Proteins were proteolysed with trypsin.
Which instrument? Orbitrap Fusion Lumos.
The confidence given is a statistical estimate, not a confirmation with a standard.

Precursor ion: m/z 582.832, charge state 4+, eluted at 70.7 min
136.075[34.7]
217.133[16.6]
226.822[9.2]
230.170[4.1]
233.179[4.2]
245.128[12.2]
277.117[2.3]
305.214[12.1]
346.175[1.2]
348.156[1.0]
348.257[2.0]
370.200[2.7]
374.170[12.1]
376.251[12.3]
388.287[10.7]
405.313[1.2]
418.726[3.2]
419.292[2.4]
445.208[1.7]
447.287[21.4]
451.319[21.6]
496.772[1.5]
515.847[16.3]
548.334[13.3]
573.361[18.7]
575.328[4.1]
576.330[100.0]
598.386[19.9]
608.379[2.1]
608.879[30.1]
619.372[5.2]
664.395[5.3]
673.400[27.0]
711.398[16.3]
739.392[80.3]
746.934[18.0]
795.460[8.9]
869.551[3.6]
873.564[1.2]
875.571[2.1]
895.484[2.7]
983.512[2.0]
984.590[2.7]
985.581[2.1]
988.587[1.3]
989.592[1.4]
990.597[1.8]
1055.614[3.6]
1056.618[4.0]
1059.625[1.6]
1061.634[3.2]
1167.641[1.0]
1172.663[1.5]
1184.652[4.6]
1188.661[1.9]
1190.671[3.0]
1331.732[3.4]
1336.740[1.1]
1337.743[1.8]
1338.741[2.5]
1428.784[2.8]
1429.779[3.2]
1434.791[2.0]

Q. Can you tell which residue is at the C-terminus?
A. K, that is, lysine.

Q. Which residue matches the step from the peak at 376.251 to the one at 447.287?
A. A difference of 71.036 is observed; it matches alanine (A), residue mass 71.037.

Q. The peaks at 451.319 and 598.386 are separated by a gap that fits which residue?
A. Taking the difference yields 147.067, in agreement with phenylalanine (F), residue mass 147.068.

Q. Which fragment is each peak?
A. {"136.075": "imm Y", "217.133": "int(PF-CO)", "245.128": "int(PF)", "277.117": "int(FE)", "305.214": "tag ion", "348.156": "int(FEA)", "348.257": "a1", "374.170": "int(PFE)", "376.251": "b1", "419.292": "a2", "445.208": "int(PFEA)", "447.287": "b2", "451.319": "y1", "515.847": "y3++", "548.334": "a3", "573.361": "y4++", "576.330": "b3", "598.386": "y2", "608.879": "y5++", "619.372": "int(ADK(tmtpro))", "664.395": "y6-H2O++", "673.400": "y6++", "711.398": "a4", "739.392": "b4", "746.934": "y7++", "795.460": "y8++", "983.512": "b6"}

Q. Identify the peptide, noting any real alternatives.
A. (tmtpro)-AAEYPFEADK(tmtpro)FK(tmtpro) [99%]

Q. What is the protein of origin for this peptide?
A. Methyl-accepting chemotaxis protein (mcp, Q6MNZ1), residues 250 to 261.